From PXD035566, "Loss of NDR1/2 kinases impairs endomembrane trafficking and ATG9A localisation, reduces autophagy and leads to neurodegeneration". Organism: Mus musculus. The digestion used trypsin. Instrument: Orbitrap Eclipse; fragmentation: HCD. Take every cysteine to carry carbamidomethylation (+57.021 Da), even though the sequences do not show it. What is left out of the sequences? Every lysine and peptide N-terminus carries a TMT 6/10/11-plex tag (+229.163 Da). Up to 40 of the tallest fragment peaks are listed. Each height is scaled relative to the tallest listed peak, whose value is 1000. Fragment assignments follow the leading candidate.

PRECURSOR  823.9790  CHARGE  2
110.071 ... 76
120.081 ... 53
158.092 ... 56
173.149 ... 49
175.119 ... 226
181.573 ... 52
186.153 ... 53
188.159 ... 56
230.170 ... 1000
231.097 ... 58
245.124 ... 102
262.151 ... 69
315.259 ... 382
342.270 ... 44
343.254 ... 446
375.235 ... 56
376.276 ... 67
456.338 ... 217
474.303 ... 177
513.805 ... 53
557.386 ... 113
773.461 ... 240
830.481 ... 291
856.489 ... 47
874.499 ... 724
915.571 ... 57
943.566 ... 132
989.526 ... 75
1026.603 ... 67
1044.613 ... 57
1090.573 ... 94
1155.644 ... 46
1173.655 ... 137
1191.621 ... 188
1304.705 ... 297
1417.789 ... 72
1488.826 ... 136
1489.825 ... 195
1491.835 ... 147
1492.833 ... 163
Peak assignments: 158.092 -> y1-NH3, 175.119 -> y1, 230.170 -> tag ion, 231.097 -> int TE, 245.124 -> y2-NH3, 262.151 -> y2, 315.259 -> a1, 343.254 -> b1, 375.235 -> y3, 456.338 -> b2, 474.303 -> y4, 557.386 -> b3, 773.461 -> b5, 830.481 -> b6, 856.489 -> y8-H2O, 874.499 -> y8, 915.571 -> a7, 943.566 -> b7, 989.526 -> y9, 1026.603 -> b8-H2O, 1044.613 -> b8, 1090.573 -> y10, 1155.644 -> b9-H2O, 1173.655 -> b9, 1191.621 -> y11, 1304.705 -> y12
Putative IDs:
- ILTTDGLTEVISR (confidence 0.99)
Modified residues: only the fixed ones
Formula: C69[13C]4H128N17[15N]O24
Calculated mass: 1645.9453 Da
Precursor error: -1.1 ppm
Explained intensity: 81%
Backbone bonds with an ion: 12 of 12
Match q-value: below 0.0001